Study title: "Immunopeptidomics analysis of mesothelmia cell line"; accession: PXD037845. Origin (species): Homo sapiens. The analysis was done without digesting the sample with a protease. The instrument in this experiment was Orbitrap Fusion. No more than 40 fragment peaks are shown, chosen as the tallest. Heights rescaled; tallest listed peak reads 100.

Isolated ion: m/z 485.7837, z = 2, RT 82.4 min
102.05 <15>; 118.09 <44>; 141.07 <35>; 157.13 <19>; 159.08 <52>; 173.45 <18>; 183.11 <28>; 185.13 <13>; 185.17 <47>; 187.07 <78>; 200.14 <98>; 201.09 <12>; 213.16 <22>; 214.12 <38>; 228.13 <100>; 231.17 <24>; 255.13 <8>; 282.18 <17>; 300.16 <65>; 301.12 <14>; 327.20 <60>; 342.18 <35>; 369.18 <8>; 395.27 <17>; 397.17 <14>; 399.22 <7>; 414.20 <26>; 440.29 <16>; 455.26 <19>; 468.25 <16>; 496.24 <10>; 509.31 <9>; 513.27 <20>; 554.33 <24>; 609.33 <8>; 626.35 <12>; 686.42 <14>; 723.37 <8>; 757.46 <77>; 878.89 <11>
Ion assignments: 102.05 is immonium E | 118.09 is y1 | 159.08 is a2 | 187.07 is b2 | 213.16 is y2-H2O | 231.17 is y2 | 300.16 is b3 | 327.20 is y3-H2O | 342.18 is internal-NIN | 399.22 is b4 | 440.29 is y4-H2O | 455.26 is internal-NINL | 496.24 is b5-NH3 | 513.27 is b5 | 609.33 is b6-NH3 | 626.35 is b6 | 723.37 is b7-NH3
ID: GEIVNINLV 99%
Modifications: none | Calculated monoisotopic mass: 969.5495 Da | Matched intensity: 43% | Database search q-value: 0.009 | Species: Homo sapiens | Observed mass: 969.553 Da